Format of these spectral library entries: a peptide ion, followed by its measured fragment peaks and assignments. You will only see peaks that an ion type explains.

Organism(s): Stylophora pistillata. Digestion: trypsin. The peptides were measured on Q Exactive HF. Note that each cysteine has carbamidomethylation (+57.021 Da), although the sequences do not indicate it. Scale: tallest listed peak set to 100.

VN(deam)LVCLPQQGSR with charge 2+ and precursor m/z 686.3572
175.118	23	y(1)
185.164	18	int(LV-CO)
201.123	14	int(N(deam)L-CO)
213.159	9	int(LV)
215.102	13	b(2)
229.118	14	int(N(deam)L)
246.126	5	int(CL-CO)
260.106	7	int(VC)
274.121	7	int(CL)
300.191	14	a(3)
319.171	7	y(3)
328.186	26	b(3)
373.190	9	int(LVC)
672.341	100	y(6)
785.424	31	y(7)
928.426	6	y(8)-NH3
945.454	77	y(8)
1044.524	39	y(9)
1157.597	6	y(10)
How sure: 98%